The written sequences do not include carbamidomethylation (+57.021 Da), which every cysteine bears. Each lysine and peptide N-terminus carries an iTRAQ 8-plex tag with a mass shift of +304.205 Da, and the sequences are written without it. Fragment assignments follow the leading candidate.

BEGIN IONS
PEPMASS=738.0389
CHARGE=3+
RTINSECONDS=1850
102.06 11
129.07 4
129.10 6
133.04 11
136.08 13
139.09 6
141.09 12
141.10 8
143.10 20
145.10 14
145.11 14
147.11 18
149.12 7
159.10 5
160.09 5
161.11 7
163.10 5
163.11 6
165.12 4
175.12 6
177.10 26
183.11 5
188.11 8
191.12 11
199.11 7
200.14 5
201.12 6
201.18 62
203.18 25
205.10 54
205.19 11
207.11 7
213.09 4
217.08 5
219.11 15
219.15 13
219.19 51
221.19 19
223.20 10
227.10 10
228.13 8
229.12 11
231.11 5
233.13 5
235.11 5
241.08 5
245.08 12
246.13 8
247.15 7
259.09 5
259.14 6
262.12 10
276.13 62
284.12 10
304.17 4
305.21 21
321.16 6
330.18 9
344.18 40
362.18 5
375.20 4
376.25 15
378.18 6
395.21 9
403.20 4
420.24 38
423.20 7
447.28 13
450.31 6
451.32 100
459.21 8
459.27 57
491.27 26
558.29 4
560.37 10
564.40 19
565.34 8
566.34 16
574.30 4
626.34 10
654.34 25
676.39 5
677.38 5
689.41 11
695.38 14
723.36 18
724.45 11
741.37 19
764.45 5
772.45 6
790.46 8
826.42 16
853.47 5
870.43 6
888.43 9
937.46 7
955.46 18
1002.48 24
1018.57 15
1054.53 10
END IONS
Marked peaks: y1 at 451.32, y2 at 564.40, y4 at 853.47, b1 at 420.24, b2 at 491.27, b3 at 654.34, b4 at 741.37, b5 at 888.43, b6 at 1002.48, b4-H2O at 723.36, b5-H2O at 870.43, a3 at 626.34, internal FNL at 375.20, imm(E) at 102.06, imm(C(cam)) at 133.04, imm(Y) at 136.08, tag ion at 305.21
Plausible peptides:
- DAYSFNLDEECLK	very strong, 99%
Mass error: -1.4 ppm | Share of listed intensity explained: 26% | Bond coverage: 9 of 12 | Protein's organism: Microcystis aeruginosa | Stretches of unproven order: L7-E9, E10-C11

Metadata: The sample under study is from Microcystis aeruginosa. The peptides result from digestion with trypsin. Recorded with HCD fragmentation (instrument: Q Exactive HF).